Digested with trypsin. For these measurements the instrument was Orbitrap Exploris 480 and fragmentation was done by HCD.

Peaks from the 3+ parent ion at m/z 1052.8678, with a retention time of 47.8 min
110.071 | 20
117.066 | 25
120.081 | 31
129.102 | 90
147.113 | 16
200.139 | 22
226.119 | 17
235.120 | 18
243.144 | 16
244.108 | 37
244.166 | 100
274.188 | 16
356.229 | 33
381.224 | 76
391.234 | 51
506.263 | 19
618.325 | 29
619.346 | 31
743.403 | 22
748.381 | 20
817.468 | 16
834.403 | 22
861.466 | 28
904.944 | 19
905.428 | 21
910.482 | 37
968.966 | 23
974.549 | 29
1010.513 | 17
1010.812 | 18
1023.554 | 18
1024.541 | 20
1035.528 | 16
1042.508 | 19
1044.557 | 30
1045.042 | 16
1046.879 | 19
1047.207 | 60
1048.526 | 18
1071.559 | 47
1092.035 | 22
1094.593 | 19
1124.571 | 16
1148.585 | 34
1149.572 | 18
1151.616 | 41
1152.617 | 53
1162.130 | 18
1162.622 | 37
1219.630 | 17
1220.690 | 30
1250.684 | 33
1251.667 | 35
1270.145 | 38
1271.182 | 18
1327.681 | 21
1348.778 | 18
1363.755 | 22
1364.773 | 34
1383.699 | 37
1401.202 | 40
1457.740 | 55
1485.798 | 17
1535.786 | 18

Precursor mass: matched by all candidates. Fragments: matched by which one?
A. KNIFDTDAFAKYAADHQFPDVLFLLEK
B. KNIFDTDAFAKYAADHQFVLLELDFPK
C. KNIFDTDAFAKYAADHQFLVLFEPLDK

Select B (KNIFDTDAFAKYAADHQFVLLELDFPK). Matches (b and y ions) = 19 for A, 29 for B and 22 for C.

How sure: 90%
Peak identities: 110.071 immonium H, 120.081 immonium F, 129.102 y1-H2O, 147.113 y1, 200.139 int(AK), 226.119 b2-NH3, 243.144 b2, 244.166 y2, 356.229 b3, 391.234 y3, 506.263 y4, 618.325 b5, 619.346 y5, 743.403 y12++, 748.381 y6, 834.403 b7, 861.466 y7, 904.944 b16++, 905.428 b8, 968.966 b17++, 974.549 y8, 1042.508 b18++, 1044.557 y18-NH3++, 1046.879 precursor-H2O+++, 1047.207 precursor-NH3+++, 1092.035 b19++, 1148.585 b20++, 1162.130 y20++, 1162.622 y20++ isotope, 1219.630 y21++, 1220.690 y10, 1270.145 y22++, 1327.681 y23++, 1348.778 y11, 1383.699 b24++, 1401.202 y24++, 1457.740 y25++, 1485.798 y12